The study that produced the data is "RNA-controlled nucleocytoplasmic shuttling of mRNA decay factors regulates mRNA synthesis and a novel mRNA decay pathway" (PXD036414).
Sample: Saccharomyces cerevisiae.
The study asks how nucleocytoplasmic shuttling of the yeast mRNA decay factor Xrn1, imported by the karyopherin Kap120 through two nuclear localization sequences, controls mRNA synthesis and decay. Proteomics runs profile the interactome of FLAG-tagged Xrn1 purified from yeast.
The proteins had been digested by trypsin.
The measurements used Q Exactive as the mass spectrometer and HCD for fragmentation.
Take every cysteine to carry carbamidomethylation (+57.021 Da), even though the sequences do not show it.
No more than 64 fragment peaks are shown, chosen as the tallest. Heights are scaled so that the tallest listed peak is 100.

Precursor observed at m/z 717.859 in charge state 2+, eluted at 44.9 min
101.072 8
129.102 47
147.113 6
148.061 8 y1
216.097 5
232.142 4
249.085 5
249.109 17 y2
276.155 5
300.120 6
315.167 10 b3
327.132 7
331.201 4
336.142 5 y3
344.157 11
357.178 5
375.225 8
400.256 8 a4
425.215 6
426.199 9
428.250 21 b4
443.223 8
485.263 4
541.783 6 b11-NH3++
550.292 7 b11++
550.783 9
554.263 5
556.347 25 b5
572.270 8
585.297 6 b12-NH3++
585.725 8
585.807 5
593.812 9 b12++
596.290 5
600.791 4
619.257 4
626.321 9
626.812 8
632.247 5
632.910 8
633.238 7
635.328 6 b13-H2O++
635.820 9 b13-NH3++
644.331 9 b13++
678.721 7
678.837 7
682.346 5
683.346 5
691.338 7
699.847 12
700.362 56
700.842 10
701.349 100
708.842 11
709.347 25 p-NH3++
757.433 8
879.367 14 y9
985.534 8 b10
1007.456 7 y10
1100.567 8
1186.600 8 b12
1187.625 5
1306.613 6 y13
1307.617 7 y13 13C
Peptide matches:
1) KGEIKPSSGTNSTE: 0.99
Modifications: none; Elemental formula: C58H99N17O25; Calculated mass: 1433.6998 Da; Intensity explained: 32%; Bonds covered: 8 of 13; Protein: 5'-3' exoribonuclease 1 (XRN1, P22147); Organism: Saccharomyces cerevisiae; Precursor neutral mass: 1433.703 Da; Cleavage: one end was not made by the enzyme